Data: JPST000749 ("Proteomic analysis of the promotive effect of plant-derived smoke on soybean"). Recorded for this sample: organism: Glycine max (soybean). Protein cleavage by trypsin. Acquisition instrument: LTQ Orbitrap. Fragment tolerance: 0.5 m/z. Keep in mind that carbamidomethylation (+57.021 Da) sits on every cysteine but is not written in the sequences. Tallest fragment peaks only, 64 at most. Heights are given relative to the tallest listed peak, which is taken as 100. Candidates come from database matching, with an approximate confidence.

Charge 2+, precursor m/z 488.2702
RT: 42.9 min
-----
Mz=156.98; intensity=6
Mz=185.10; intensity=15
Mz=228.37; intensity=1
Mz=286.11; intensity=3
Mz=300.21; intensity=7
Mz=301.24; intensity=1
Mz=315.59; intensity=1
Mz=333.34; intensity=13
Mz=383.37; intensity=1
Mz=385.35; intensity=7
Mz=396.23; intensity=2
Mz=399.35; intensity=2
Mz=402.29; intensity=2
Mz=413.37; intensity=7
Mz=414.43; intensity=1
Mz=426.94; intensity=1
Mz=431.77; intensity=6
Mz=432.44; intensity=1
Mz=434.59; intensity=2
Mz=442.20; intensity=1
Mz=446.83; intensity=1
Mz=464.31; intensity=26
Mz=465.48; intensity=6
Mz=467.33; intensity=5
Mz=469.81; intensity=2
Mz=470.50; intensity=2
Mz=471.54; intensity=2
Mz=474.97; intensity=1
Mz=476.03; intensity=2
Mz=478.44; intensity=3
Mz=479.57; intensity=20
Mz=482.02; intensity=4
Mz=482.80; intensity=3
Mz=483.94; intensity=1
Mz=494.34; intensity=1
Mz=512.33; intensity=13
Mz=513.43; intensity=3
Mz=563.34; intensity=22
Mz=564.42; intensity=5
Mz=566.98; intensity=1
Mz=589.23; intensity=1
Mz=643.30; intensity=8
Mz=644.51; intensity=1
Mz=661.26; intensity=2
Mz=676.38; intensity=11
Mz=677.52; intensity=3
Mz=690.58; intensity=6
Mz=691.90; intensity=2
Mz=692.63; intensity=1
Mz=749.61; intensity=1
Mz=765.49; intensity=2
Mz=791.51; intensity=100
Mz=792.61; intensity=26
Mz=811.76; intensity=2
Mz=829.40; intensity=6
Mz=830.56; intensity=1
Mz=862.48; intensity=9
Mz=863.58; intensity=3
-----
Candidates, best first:
1) LADLVMWK: 90%
Formula: C46H74N10O11S | Monoisotopic mass: 974.5259 Da | Order not shown by the fragments: none
Annotation: 333.34 = y2 +WK | 464.31 = y3 +M | 563.34 = y4 +V | 676.38 = y5 +L | 791.51 = y6 +D | 862.48 = y7 +A | 431.77 = y7^2 | 185.10 = b2 +LA | 300.21 = b3 +D | 413.37 = b4 +L | 512.33 = b5 +V | 643.30 = b6 +M | 829.40 = b7 +W | 156.98 = a2 | 385.35 = a4 | 479.57 = parent-18^2 | 414.43 = b4 iso1 | 465.48 = y3 iso1 | 513.43 = b5 iso1 | 564.42 = y4 iso1 | 677.52 = y5 iso1 | 792.61 = y6 iso1 | 830.56 = b7 iso1 | 863.58 = y7 iso1